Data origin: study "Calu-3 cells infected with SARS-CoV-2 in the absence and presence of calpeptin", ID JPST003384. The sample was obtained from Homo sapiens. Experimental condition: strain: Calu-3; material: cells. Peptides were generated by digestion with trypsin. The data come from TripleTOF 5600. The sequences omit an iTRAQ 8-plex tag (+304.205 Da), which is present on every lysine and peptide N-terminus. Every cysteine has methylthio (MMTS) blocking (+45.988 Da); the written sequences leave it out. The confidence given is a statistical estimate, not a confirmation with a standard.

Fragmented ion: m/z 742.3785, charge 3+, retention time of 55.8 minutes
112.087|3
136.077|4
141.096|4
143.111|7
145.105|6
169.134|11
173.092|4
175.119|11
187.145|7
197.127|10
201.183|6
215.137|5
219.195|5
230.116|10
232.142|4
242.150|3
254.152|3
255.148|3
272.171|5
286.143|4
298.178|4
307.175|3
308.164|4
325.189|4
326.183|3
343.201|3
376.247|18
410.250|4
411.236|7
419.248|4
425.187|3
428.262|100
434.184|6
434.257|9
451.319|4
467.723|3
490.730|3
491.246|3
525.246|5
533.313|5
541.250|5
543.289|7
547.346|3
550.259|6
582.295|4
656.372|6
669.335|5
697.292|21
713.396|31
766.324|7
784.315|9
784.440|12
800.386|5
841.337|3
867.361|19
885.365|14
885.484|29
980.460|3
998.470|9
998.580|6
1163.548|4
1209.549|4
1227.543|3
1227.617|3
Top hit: ACGDSTLTQITAGLDPVGR
How sure: secure, 99%
Modified residues: only the fixed ones
Molecular formula: C85[13C]7H157N26[15N]O32S2
Theoretical neutral mass: 2224.1135 Da
Cleavages seen: 15 of 18
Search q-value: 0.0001
Precursor neutral mass: 2224.114 Da
Stretches of unproven order: G3-D4, T8-Q9, P16-V17
Labelled peaks:
428.262  y4
713.396  y7
885.484  y9
697.292  b4
867.361  b6-H2O
376.247  b1
885.365  b6
784.440  y8
175.119  y1
169.134  int. PV-CO
197.127  int. PV
784.315  b5
998.470  b7
543.289  y5
766.324  b5-H2O
411.236  y4-NH3
656.372  y6
998.580  y10
525.246  b2
232.142  y2
410.250  y4-H2O
1209.549  b9-H2O
173.092  int. TA
1227.543  b9
254.152  int. PVG
242.150  int. QI
112.087  imm R-NH3
980.460  b7-H2O